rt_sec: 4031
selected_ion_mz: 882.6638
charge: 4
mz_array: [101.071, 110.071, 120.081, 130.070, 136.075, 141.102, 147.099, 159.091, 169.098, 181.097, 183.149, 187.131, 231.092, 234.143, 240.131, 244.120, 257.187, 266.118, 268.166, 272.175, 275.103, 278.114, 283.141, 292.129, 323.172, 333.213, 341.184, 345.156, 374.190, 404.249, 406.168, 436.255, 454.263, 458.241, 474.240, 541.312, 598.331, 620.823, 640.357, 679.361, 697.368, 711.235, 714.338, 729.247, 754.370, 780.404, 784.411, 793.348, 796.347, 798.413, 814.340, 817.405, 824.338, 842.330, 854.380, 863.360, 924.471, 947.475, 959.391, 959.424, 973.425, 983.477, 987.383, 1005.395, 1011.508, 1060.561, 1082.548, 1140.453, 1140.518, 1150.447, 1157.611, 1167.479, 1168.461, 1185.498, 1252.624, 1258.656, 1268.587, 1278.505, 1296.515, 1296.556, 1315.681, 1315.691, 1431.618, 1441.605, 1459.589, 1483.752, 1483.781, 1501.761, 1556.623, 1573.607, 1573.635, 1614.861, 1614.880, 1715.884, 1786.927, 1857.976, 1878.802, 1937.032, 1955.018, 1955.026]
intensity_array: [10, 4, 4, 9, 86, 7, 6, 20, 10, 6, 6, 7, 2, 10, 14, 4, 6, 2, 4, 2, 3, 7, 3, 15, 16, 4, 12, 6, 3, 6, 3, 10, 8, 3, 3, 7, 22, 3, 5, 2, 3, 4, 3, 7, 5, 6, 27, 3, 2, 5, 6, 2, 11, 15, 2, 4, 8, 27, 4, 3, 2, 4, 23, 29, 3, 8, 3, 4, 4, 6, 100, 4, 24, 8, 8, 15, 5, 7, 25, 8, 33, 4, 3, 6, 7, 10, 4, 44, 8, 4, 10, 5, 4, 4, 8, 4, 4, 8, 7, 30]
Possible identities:
* EEDW(diox)HLYYQYNPAATIWGTPLYWGHAVSK (85%)
* other (15%)
Elemental formula: C167H223N39O47; Mass error: +0.1 ppm; Bond coverage: 23 of 28; Precursor neutral mass: 3526.626 Da
Interpreted peaks:
ion	m/z
immonium Q	101.071
immonium H	110.071
immonium Y	136.075
internal-PA-CO	141.102
immonium W	159.091
internal-PA	169.098
y_2	234.143
internal-YN	278.114
internal-NPA	283.141
internal-YQ	292.129
y_3	333.213
internal-PAAT	341.184
internal-WGT	345.156
y_4	404.249
internal-PAATI	454.263
internal-TIWG	458.241
y_8++	474.240
y_5	541.312
y_6	598.331
y_11-H2O++	620.823
b_5-H2O	711.235
b_5	729.247
internal-PLYWGH	754.370
y_7	784.411
a_6	814.340
b_6	842.330
y_8	947.475
b_7-H2O	987.383
b_7	1005.395
y_9	1060.561
b_8-H2O	1150.447
y_10	1157.611
b_8	1168.461
y_11	1258.656
b_9-H2O	1278.505
b_9	1296.515
y_12	1315.681
b_10	1459.589
y_13-H2O	1483.752
y_13	1501.761
b_11	1573.635
y_14	1614.861
y_15	1715.884
y_16	1786.927
y_17	1857.976
y_18	1955.018

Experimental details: The digestion used trypsin.